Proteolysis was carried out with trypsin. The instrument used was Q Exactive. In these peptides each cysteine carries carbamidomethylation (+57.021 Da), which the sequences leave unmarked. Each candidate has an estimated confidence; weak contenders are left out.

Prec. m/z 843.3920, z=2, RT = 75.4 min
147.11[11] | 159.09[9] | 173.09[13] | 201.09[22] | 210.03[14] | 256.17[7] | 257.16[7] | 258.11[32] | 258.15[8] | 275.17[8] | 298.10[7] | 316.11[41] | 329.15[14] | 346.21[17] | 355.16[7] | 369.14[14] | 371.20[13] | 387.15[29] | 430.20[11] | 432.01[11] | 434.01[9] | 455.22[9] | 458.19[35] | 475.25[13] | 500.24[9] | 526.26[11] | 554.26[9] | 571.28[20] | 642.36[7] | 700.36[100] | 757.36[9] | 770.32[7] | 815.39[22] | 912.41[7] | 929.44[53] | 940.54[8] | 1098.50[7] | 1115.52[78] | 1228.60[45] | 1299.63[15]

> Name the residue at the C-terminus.
Lysine, symbol K.

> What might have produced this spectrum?
AEDAALWNDPQEAQK
Confidence: 99%
Lower-ranked matches: -

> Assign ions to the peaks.
147.11 → y1
275.17 → y2
346.21 → y3
475.25 → y4
700.36 → y6
815.39 → y7
929.44 → y8
1115.52 → y9
1228.60 → y10
1299.63 → y11
201.09 → b2
316.11 → b3
387.15 → b4
458.19 → b5
571.28 → b6
757.36 → b7
257.16 → y2-H2O
258.15 → y2-NH3
912.41 → y8-NH3
298.10 → b3-H2O
369.14 → b4-H2O
173.09 → a2
430.20 → a5
256.17 → int AAL
258.11 → int QE
329.15 → int QEA
355.16 → int PQE
371.20 → int DAAL
554.26 → int PQEAQ
159.09 → immonium W